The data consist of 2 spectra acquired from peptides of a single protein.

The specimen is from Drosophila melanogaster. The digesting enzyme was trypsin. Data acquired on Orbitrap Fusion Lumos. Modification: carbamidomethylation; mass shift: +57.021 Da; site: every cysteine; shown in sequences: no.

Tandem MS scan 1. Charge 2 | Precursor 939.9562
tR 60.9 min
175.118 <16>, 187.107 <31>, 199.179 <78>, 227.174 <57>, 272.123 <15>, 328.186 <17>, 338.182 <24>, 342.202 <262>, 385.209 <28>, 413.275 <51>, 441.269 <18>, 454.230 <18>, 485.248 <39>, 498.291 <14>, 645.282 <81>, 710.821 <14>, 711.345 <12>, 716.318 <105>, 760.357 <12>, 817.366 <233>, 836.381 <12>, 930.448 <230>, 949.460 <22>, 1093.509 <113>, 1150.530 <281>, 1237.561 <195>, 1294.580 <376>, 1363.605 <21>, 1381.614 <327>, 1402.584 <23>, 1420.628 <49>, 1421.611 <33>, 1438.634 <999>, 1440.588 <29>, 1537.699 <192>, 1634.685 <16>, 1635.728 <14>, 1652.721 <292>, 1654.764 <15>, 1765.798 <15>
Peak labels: y1 175.12, a2 199.18, b2 227.17, internal DVG 272.12, internal LDV 328.19, y2 338.18, b3 342.20, internal LDVG 385.21, a4 413.28, b4 441.27, y3 485.25, b5 498.29, y4 645.28, y13-H2O²⁺ 710.82, y5 716.32, y14-H2O²⁺ 760.36, y6 817.37, y7 930.45, b10 949.46, y8 1093.51, y9 1150.53, y10 1237.56, y11 1294.58, y12-H2O 1363.61, y12 1381.61, y13-H2O 1420.63, y13-NH3 1421.61, y13 1438.63, y14 1537.70, y15-NH3 1635.73, y15 1652.72, y16 1765.80
First choice: ILDVGSGSGYLTACFYR (99%)

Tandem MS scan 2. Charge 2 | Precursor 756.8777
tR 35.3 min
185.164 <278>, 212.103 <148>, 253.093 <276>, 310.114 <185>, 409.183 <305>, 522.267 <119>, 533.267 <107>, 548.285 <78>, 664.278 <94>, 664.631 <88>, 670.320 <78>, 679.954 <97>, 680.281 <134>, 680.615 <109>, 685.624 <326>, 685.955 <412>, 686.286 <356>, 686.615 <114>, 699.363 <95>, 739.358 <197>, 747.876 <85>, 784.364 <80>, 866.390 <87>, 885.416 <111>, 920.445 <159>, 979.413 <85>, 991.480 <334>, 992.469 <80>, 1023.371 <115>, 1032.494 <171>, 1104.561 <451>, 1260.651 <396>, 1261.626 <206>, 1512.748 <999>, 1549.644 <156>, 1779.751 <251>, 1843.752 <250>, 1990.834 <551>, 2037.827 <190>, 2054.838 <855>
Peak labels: b2 253.09, b3 310.11, b4 409.18, b5 522.27, y5 548.29, y14²⁺ 699.36, p-H2O²⁺ 747.88, b9 866.39, y9 920.45, y10 991.48, y11 1104.56, y13 1260.65, p 1512.75
First choice: DHGVIASDAVAQAMK (99%)

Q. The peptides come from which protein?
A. Protein-L-isoaspartate(D-aspartate) O-methyltransferase (Pcmt, Q27869).

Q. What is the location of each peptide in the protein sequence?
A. DHGVIASDAVAQAMK (19-33), ILDVGSGSGYLTACFYR (82-98).

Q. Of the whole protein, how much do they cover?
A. 32 of 226 residues covered (14%).